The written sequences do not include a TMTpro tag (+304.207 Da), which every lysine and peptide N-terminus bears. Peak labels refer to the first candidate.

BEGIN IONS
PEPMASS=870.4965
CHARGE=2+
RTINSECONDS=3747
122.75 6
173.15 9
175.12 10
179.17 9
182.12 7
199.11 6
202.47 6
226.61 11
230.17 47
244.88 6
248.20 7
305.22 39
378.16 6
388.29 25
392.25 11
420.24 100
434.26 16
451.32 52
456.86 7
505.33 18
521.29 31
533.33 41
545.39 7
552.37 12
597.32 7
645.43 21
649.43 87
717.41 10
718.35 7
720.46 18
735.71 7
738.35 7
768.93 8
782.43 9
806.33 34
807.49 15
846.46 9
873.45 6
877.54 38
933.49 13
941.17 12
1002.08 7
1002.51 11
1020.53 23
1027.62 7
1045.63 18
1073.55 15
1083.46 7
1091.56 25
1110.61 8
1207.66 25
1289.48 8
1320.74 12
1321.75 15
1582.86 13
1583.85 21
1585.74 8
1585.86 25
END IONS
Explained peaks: internal PT 199.11; intact tag 305.22; a1 392.25; b1 420.24; y1 451.32; a2 505.33; b2 533.33; y2 552.37; y3 649.43; b4 717.41; y4 720.46; y5 807.49; b5 846.46; b6 933.49; b7-H2O 1002.51; b7 1020.53; b8-H2O 1073.55; b8 1091.56; y8 1110.61; y9 1207.66; y10 1320.74; y10 iso1 1321.75
Putative peptide: DLPSESSAPTK (confident, 99%)
Mods: only the fixed ones; Formula: C63[13C]14H128N14[15N]4O26; Theoretical neutral mass: 1738.9598 Da; Error: +10.7 ppm; Explained intensity: 54%; Cleavages seen: 10 of 10; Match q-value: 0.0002; From protein: PDZ domain-containing protein 8 (Pdzd8, B9EJ80); Location: 653-663

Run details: Species sampled: Mus musculus. Sample conditions: run type: fraction series; material: cerebellum; fraction: 54. Protease: trypsin. The peptide ions were fragmented by HCD; the mass spectrometer was Orbitrap Exploris 480.